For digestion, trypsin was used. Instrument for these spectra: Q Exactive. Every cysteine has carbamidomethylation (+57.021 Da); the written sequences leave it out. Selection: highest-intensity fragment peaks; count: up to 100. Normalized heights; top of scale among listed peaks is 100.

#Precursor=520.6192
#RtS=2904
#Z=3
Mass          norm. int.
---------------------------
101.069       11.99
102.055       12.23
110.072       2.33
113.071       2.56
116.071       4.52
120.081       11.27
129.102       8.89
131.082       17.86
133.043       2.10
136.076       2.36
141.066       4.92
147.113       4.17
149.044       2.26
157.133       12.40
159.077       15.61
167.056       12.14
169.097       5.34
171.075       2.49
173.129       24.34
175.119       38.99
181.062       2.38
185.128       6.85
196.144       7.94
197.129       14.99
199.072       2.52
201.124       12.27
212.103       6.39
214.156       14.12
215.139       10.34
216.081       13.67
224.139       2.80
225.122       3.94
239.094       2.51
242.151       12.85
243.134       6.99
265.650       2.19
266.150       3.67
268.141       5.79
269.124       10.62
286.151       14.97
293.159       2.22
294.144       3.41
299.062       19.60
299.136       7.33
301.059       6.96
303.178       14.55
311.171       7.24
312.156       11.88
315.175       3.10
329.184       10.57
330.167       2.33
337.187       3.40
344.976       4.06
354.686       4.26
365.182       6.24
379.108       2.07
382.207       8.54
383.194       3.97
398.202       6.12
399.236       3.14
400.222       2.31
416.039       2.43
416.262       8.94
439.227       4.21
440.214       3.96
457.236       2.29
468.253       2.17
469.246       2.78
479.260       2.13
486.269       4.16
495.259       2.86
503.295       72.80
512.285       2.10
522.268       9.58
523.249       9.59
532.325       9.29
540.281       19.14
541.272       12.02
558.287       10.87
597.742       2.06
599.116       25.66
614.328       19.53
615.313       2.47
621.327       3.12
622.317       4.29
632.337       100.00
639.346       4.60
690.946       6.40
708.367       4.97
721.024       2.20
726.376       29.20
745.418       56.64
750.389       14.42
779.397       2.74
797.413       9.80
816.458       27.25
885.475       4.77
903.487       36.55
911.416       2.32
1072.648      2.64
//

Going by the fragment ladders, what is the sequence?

Precursor at m/z 520.6192 and 3+, hence neutral mass 1558.836 Da.

Start at 19.018 (water plus a proton) and follow the y series from the C-terminus:
y1 175.119: +156.101 = R
y2 303.178: +128.059 = Q
y3 416.262: +113.084 = L/I
y4 503.295: +87.033 = S
y5 632.337: +129.042 = E
y6 745.418: +113.081 = L/I
y7 816.458: +71.040 = A
y8 903.487: +87.029 = S
From the last y ion to the intact peptide (MH+): 656.36 = an open gap

Start at 1.007 (a proton) and follow the b series from the N-terminus:
b2 242.151: +241.144 = maybe L/I + Q; order not shown
b3 329.184: +87.033 = S
b4 400.222: +71.038 = A
b5 457.236: +57.014 = G
b6 558.287: +101.051 = T

The complement of y 903.487 lies 99.08 from b 558.287: V

From these steps alone: [241.144]SAGTVSALESLQR. Leu and Ile weigh the same, so both are written L.

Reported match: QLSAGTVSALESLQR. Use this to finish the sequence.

241.144 Da is QL, whose residues add up to 241.143.
The peptide's calculated mass is 1558.831 Da.

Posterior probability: 0.99
Identified fragments:
a1: 101.069
immonium E: 102.055
SA-CO internal: 131.082
SA-H2O internal: 141.066
AL-CO internal: 157.133
SA internal: 159.077
LS-CO internal: 173.129
y1: 175.119
AL internal: 185.128
LS internal: 201.124
a2: 214.156
LE-CO internal: 215.139
b2-H2O: 224.139
b2-NH3: 225.122
b2: 242.151
LE internal: 243.134
y2-NH3: 286.151
y2: 303.178
b3-H2O: 311.171
b3-NH3: 312.156
b3: 329.184
LES internal: 330.167
b4-H2O: 382.207
b4-NH3: 383.194
y3-NH3: 399.236
b4: 400.222
y3: 416.262
b5-H2O: 439.227
b5-NH3: 440.214
b5: 457.236
y4-NH3: 486.269
y4: 503.295
b6-H2O: 540.281
b6: 558.287
y5-H2O: 614.328
y5-NH3: 615.313
y5: 632.337
b7-H2O: 639.346
b8-H2O: 726.376
y6: 745.418
b9-H2O: 797.413
y7: 816.458
y8-H2O: 885.475
y8: 903.487